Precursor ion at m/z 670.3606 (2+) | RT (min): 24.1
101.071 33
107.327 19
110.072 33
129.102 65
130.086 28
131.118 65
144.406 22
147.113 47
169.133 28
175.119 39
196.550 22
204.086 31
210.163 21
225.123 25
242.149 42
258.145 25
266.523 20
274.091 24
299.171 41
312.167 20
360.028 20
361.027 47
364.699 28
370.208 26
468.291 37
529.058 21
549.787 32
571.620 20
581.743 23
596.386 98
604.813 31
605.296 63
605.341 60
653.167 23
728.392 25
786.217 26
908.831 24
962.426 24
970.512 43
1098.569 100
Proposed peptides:
* IQGAAGMDKPVPR | confident, 99%
PTMs: none | Formula: C57H98N18O17S | Error: -0.9 ppm | Explained intensity: 38% | Organism: Sparus aurata | Observed mass: 1338.707 Da
Assigned peaks: {"imm Q": 101.071, "y1": 175.119, "b2-NH3": 225.123, "b2": 242.149, "b3": 299.171, "b4": 370.208, "y4": 468.291, "y11^2": 549.787, "y5": 596.386, "y12-H2O^2": 604.813, "y9": 970.512, "y11": 1098.569}

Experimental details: Species sampled: Sparus aurata. Conditions of this sample: material: liver; trial: overcrowding; time: 54 days. Digestion protease: trypsin. The measurements were made on Q Exactive.